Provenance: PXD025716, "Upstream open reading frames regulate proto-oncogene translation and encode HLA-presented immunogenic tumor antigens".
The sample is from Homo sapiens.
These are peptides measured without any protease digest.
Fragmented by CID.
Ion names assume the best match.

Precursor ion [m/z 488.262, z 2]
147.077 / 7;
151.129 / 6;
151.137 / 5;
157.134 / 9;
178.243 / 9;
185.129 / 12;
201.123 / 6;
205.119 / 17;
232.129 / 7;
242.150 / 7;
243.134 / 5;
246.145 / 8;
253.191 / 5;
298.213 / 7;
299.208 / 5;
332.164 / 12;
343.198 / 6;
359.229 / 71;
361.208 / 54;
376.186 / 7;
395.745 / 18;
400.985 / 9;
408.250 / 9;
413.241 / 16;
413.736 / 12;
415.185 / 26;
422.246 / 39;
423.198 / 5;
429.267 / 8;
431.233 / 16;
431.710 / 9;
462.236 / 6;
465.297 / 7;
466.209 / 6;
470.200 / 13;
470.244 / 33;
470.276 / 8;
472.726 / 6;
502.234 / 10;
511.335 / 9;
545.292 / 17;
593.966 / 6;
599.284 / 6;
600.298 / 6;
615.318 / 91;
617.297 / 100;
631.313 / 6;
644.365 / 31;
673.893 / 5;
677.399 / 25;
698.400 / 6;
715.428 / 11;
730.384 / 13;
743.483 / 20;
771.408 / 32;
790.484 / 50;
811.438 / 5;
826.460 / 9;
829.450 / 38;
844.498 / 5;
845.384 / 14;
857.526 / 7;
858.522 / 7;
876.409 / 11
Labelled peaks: 147.077 = y2 +GA | 246.145 = y3 +V | 359.229 = y4 +L | 545.292 = y6 +GE | 644.365 = y7 +V | 201.123 = b2 +TV | 332.164 = b3 +M | 431.233 = b4 +V | 617.297 = b6 +GE | 730.384 = b7 +L | 829.450 = b8 +V | 470.244 = b5-18 | 599.284 = b6-18 | 811.438 = b8-18
Likeliest peptide: TVMVGELVGA
Confidence in the match: almost certain
Chemical formula: C42H74N10O14S
Monoisotopic mass: 974.5107 Da
Matched intensity: 35%
Backbone bonds with an ion: 6 of 9
Protein: Nucleolar protein 58 (NOP58, Q9Y2X3)
Residues: 287-296
Protein's organism: Homo sapiens
Measured neutral mass: 974.509 Da
Order taken from the database: T1-V2, G5-E6, G9-A10